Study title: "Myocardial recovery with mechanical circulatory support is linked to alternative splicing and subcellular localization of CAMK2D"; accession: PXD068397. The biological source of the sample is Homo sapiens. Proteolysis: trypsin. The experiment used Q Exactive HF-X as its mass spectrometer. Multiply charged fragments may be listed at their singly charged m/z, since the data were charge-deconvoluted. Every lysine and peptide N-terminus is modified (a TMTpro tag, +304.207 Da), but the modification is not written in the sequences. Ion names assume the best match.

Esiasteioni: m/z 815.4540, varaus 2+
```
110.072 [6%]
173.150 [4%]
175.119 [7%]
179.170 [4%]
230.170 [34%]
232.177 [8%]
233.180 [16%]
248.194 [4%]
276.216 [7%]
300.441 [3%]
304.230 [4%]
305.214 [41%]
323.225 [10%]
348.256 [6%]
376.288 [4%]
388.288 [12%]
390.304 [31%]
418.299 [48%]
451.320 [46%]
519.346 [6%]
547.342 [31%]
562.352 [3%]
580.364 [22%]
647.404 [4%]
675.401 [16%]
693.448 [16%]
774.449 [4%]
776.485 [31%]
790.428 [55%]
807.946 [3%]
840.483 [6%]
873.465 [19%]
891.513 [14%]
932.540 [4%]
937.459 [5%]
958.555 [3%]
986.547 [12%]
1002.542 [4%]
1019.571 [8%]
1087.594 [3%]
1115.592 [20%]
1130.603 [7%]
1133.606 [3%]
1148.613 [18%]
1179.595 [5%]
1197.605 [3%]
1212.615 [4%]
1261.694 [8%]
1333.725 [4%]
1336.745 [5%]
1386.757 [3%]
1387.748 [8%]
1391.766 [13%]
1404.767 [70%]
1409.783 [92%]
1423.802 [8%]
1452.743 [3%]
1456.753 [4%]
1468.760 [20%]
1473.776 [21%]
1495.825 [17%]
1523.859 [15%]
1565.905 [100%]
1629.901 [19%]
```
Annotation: 451.320: y1 +K, 580.364: y2 +E, 693.448: y3 +L, 840.483: y4 +M[+15.9949], 1212.615: y7 +EQD, 418.299: b1 +I, 547.342: b2 +E, 675.401: b3 +Q, 790.428: b4 +D, 937.459: b5 +M[+15.9949], 1179.595: b7 +LE, 562.352: y2-18, 776.485: y4-64, 891.513: y5-64, 1019.571: y6-64, 1148.613: y7-64, 873.465: b5-64, 986.547: b6-64, 1115.592: b7-64, 390.304: a1, 519.346: a2, 647.404: a3, 1629.901: precursor, 305.214: tag ion
Candidate sequences: {"IEQDM[+15.9949]LEK": "high, 99%"}
Mods: oxidation on M5; Molecular formula: C58[13C]14H122N12[15N]4O23S; Monoisotopic mass: 1628.8941 Da; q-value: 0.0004; Protein: Nexilin (NEXN, Q0ZGT2); Residues: 129-136; Organism: Homo sapiens; Residues the ladder does not order: none